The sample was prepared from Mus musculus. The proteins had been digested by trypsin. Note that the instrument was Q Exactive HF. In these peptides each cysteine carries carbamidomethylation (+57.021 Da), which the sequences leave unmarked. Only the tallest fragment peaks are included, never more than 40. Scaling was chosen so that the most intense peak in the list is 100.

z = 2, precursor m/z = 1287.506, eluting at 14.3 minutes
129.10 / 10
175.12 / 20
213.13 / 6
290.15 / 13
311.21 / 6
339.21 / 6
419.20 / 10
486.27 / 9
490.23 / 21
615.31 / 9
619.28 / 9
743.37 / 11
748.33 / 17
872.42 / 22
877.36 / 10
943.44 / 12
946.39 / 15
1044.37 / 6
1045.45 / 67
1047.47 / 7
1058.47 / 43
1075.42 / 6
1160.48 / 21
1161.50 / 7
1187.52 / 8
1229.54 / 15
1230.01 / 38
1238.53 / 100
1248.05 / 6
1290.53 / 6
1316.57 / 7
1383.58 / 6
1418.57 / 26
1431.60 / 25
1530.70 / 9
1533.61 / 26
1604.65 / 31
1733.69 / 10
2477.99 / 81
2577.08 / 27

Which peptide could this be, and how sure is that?
KVEEEQEADEEDVS[Phospho]EEEAEDR
ID confidence: 0.99

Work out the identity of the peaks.
175.12 is y1, 290.15 is y2, 339.21 is b3-H2O, 419.20 is y3, 486.27 is b4, 490.23 is y4, 615.31 is b5, 619.28 is y5, 743.37 is b6, 748.33 is y6, 872.42 is b7, 877.36 is y7, 943.44 is b8, 946.39 is y8-H3PO4, 1044.37 is y8, 1045.45 is y9-H3PO4, 1058.47 is b9, 1160.48 is y10-H3PO4, 1187.52 is b10, 1238.53 is precursor-H3PO4++, 1316.57 is b11, 1418.57 is y12-H3PO4, 1431.60 is b12, 1530.70 is b13, 1533.61 is y13-H3PO4, 1604.65 is y14-H3PO4, 1733.69 is y15-H3PO4